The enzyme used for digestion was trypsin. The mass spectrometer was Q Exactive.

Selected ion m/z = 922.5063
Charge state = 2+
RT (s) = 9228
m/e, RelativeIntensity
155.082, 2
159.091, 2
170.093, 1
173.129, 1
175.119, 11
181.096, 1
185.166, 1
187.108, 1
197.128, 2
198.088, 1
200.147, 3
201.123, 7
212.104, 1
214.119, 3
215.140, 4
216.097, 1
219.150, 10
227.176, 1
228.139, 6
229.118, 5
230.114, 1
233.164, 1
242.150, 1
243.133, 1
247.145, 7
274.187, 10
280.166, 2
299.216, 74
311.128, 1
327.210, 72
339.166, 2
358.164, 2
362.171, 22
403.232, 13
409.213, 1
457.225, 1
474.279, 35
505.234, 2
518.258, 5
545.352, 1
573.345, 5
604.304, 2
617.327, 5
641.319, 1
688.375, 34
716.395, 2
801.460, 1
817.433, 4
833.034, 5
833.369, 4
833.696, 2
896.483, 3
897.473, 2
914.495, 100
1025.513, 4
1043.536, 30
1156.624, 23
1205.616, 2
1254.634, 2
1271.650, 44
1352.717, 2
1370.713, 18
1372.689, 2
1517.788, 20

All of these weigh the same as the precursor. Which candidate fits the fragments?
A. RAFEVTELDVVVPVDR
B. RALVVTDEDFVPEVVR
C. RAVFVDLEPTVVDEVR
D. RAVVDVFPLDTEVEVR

Which one? C, RAVFVDLEPTVVDEVR.

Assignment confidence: almost certain, 99%
Fragment ions: y8 = 914.495, a3 = 299.216, b3 = 327.210, y11 = 1271.650, b4 = 474.279, b6 = 688.375, y9 = 1043.536, y10 = 1156.624, int(FVD) = 362.171, y13 = 1517.788, y12 = 1370.713, y3 = 403.232, y1 = 175.119, int(VF-28) = 219.150, y2 = 274.187, int(VF) = 247.145, int(TV) = 201.123, y5 = 617.327, int(DL) = 229.118, y4 = 518.258, b5 = 573.345, int(LE-28) = 215.140, y7 = 817.433, a2 = 200.147, y8-18 = 896.483, y11-17 = 1254.634, int(DLE) = 358.164, y12-18 = 1352.717, y6 = 716.395, y8-17 = 897.473, int(PTVVDE) = 641.319, int(LE) = 243.133, b7 = 801.460, int(TV-28) = 173.129, a5 = 545.352